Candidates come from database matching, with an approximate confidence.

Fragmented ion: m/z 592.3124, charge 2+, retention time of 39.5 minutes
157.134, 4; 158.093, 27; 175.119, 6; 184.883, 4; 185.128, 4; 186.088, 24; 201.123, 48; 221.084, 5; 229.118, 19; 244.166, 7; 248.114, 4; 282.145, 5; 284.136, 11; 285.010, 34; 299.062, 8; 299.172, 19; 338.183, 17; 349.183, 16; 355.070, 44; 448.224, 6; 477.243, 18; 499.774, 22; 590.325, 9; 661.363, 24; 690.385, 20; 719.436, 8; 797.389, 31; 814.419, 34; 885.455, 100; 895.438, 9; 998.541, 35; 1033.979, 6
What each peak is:
ion	m/z
y_1	175.119
y_3	349.183
y_4	477.243
y_5	590.325
y_6	661.363
y_7	814.419
y_8	885.455
y_9	998.541
y_9++	499.774
b_2	186.088
b_3	299.172
y_7-NH3	797.389
b_3-NH3	282.145
a_2	158.093
int AL-CO	157.134
int AL	185.128
int LAH[+15.9949]	338.183
Best match: NALAH[+15.9949]ALQSSR (highly likely)
Elemental formula: C48H82N18O17 | Precursor error: -0.2 ppm | Explained intensity: 63% | Bonds covered: 8 of 10 | Precursor neutral mass: 1182.610 Da

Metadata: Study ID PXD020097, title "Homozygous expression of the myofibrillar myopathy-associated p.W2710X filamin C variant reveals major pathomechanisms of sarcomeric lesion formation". The analysed material came from Mus musculus. Recorded for this sample: material: soleus muscle fiber sarcoplasm, laser-microdissected; extract: tryptic digest. Peptides were produced with trypsin as the protease. Spectra from Q Exactive.